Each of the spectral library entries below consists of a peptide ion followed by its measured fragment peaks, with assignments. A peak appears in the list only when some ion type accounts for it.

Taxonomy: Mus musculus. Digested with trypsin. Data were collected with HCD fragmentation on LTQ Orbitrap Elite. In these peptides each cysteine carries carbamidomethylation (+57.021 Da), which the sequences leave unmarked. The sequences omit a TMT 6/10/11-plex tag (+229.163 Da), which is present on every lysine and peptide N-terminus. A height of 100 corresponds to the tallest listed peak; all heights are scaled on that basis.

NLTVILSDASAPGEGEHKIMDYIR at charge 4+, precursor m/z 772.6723
110.071	5	H immonium
136.076	4	Y immonium
155.082	4	int. PG
159.077	6	int. AS
175.119	17	y1
187.072	4	int. DA
201.124	3	int. TV
203.067	11	int. SD
230.171	18	cleaved tag
256.094	7	int. SDA-H2O
274.104	8	int. SDA
284.124	4	int. PGE
298.140	5	int. LSD-H2O
316.151	4	int. LSD
344.214	11	b1
429.303	5	a2
451.267	27	y3
457.299	17	b2
470.188	4	int. PGEGE
540.336	14	b3-H2O
558.346	54	b3
566.294	3	y4
591.978	4	y13+++
629.421	10	a4
639.405	12	b4-H2O
652.872	9	y8++
657.415	100	b4
697.333	5	y5
745.904	9	y10++
770.499	59	b5
810.420	8	y6
838.935	8	y12++
878.958	4	y13-NH3++
883.585	8	b6
887.463	34	y13++
922.980	6	y14++
966.496	5	y15++
1002.017	3	y16++
1085.650	4	b8
1167.682	3	y7
1304.748	3	y8
Conf.: 0.99

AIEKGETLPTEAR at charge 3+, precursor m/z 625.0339
102.055	9	E immonium
112.087	12	R-NH3 immonium
158.093	17	y1-NH3
171.113	8	int. PT-CO
175.119	68	y1
181.097	8	int. PT-H2O
199.108	9	int. PT
229.131	11	y2-NH3
230.171	100	cleaved tag
246.157	69	y2
273.213	19	a1
301.208	33	b1
310.140	7	int. PTE-H2O
328.151	8	int. PTE
375.199	5	y3
386.299	7	a2
399.187	5	int. PTEA
414.292	15	b2
450.801	6	b4++
479.311	7	b5++
543.336	16	b3
543.833	20	b6++
556.273	13	y5-NH3
573.298	28	y5
585.354	7	b7-H2O++
594.357	36	b7++
650.899	21	b8++
665.883	6	y10++
686.385	9	y6
730.396	5	y11++
786.948	6	y12++
787.434	15	y7
973.495	14	y9
Conf.: 0.99

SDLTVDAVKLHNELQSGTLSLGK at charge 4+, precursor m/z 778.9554
101.071	7	Q immonium
110.071	66	H immonium
216.098	7	int. QS
230.171	88	cleaved tag
251.151	9	int. LH
252.109	10	int. HN
376.277	26	y1
381.153	9	int. HNE
432.229	26	b2
433.298	100	y2
545.311	19	b3
546.384	41	y3
584.676	22	b12+++
585.008	32	b12+++ 13C
627.688	35	b13+++
633.414	78	y4
643.399	10	int. DAVK
646.357	20	b4
665.385	10	b14+++
694.418	60	b9++
745.436	10	b5
746.506	20	y5
750.956	51	b10++
819.490	14	b11++
860.456	31	b6
876.505	12	b12++
904.567	15	y7
931.501	18	b7
941.034	13	b13++
991.602	21	y8
997.571	7	b14++
1030.564	9	b8
Conf.: 0.99

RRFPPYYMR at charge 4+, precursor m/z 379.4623
104.053	14	M immonium
112.087	11	R-NH3 immonium
120.081	20	F immonium
136.076	100	Y immonium
158.093	16	y1-NH3
175.119	62	y1
181.463	16	b2+++
230.171	5	cleaved tag
230.486	8	b3+++
233.129	10	int. PY-CO
261.124	7	int. PY
262.836	39	b4+++
263.175	38	b2-NH3++
267.117	25	int. YM-CO
271.690	18	b2++
289.133	32	y2-NH3
295.111	5	int. YM
295.188	28	b5+++
306.160	57	y2
336.711	73	b3-NH3++
345.225	5	b3++
385.238	21	b4-NH3++
386.274	5	b1
393.752	6	b4++
433.765	9	b5-NH3++
442.277	6	b5++
452.197	9	y3-NH3
469.223	75	y3
632.287	29	y4
729.339	16	y5
Conf.: 0.99